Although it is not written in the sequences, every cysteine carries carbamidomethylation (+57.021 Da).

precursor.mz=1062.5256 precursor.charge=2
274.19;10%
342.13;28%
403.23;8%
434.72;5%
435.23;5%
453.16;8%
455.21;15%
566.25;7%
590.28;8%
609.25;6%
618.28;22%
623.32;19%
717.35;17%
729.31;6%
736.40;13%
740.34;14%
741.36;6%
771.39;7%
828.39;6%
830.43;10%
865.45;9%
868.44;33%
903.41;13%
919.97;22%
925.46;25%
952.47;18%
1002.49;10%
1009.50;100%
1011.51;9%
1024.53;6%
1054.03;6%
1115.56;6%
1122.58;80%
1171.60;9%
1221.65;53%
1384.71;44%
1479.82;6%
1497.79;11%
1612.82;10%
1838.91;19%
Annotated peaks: 274.19 = y(2) +VR, 403.23 = y(3) +E, 623.32 = y(5) +GY, 736.40 = y(6) +L, 865.45 = y(7) +E, 952.47 = y(8) +S, 1009.50 = y(9) +G, 1122.58 = y(10) +L, 1221.65 = y(11) +V, 1384.71 = y(12) +Y, 1497.79 = y(13) +L, 1612.82 = y(14) +D, 1838.91 = y(16) +PE, 919.97 = y(16)^2+, 740.34 = b(7), 903.41 = b(8) +Y, 1002.49 = b(9) +V, 1115.56 = b(10) +L, 609.25 = b(6)-H2O, 1054.03 = p-NH3^2+, 342.13 = int PED, 455.21 = int VEPE, 618.28 = int PEDLY, 717.35 = int PEDLYV
Plausible peptides: {"GVEPEDLYVLGSELGYEVR": 0.99}
Mods: none
Molecular formula: C95H146N22O33
Backbone bonds with an ion: 13 of 18
Species: Myxococcus xanthus
Residues whose order the peaks leave open: G1-E3, P4-E5, G15-Y16, V18-R19

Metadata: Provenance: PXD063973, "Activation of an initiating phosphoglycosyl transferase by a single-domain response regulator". This one is from Myxococcus xanthus DK 1622. Conditions of this sample: strain: DK1622 background; material: cells. Peptides were generated by digestion with trypsin. Data were collected with HCD fragmentation on Orbitrap Exploris 480.